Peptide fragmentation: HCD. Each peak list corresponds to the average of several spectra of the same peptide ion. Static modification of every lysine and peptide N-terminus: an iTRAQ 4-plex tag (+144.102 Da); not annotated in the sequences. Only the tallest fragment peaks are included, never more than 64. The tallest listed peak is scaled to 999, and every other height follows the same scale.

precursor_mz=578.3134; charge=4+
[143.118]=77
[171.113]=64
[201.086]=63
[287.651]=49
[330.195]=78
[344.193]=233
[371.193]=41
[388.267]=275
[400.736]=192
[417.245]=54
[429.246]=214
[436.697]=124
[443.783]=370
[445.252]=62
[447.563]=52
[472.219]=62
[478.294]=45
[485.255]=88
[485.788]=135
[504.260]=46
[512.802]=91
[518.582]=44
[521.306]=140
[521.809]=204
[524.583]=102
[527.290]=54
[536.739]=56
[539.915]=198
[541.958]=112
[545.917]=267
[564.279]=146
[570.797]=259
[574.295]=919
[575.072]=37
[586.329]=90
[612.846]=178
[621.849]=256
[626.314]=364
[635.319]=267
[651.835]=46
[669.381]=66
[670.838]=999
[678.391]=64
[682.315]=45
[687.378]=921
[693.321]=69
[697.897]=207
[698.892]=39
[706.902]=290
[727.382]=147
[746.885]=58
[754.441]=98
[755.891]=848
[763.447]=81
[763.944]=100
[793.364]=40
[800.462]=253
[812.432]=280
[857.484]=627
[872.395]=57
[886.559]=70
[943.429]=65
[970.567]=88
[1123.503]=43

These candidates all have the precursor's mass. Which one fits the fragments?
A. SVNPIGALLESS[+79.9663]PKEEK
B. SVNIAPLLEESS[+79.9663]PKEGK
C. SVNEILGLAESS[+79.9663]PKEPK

C

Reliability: 0.98
Peak annotations:
m/z 670.838: y9++
m/z 687.378: b5
m/z 574.295: b4
m/z 755.891: y11++
m/z 857.484: b7
m/z 443.783: y5++
m/z 626.314: y8-H2O++
m/z 706.902: y11-H3PO4++
m/z 812.432: y12++
m/z 388.267: y2
m/z 635.319: y8++
m/z 570.797: y7++
m/z 621.849: y9-H3PO4++
m/z 800.462: b6
m/z 521.809: y7-H3PO4++
m/z 727.382: y10++
m/z 541.958: y12+++
m/z 763.944: y12-H3PO4++ iso1
m/z 586.329: y8-H3PO4++
m/z 970.567: b8
m/z 485.255: y10+++
m/z 763.447: y12-H3PO4++
m/z 143.118: internal-LG-CO
m/z 886.559: y5
m/z 678.391: y10-H3PO4++
m/z 171.113: internal-LG
m/z 201.086: internal-AE
m/z 445.252: b3
m/z 746.885: y11-H2O++
m/z 447.563: y9+++
m/z 504.260: y11+++
m/z 478.294: y6-H3PO4++
m/z 371.193: internal-GLAE